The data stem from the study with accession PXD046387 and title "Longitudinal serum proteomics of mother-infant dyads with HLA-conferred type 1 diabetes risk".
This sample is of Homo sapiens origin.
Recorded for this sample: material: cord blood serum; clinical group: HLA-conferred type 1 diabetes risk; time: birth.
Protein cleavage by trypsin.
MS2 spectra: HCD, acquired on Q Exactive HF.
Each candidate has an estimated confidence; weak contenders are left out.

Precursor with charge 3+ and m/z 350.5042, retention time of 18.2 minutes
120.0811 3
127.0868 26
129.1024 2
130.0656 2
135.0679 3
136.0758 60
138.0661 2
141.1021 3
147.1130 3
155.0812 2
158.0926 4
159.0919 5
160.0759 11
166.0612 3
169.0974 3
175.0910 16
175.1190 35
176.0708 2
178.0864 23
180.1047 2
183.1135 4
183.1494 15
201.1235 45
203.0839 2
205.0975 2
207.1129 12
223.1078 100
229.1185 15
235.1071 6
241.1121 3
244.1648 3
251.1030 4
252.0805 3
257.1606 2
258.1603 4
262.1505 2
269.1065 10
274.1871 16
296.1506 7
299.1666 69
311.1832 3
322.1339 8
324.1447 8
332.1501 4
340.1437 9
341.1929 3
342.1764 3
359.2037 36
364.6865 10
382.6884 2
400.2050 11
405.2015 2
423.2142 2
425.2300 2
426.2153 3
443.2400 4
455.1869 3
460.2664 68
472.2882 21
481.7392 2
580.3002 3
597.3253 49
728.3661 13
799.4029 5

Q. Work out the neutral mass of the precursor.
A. Neutral mass = 3 × (m/z − 1.00728) = 1048.491 Da.

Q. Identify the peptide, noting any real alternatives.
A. SYAMHWVR, probability 99%

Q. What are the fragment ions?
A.
a2: 223.1078
y4²⁺: 299.1666
y3: 460.2664
immonium Y: 136.0758
y4: 597.3253
y1: 175.1190
internal AM-CO: 175.0910
y2: 274.1871
y5: 728.3661
internal YA-CO: 207.1129
y6²⁺: 400.2050
internal MH: 269.1065
y5²⁺: 364.6865
internal AMH: 340.1437
internal HW: 324.1447
internal HW-CO: 296.1506
internal YA: 235.1071
y6: 799.4029
immonium W: 159.0919
b2: 251.1030
y3-NH3: 443.2400
y1-NH3: 158.0926
y4-NH3: 580.3002
internal MHW: 455.1869
internal MH-CO: 241.1121
y2-NH3: 257.1606
internal HWV: 423.2142
internal AM: 203.0839
y7²⁺: 481.7392

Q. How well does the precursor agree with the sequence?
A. A theoretical m/z of 350.5044 puts the error at -0.5 ppm.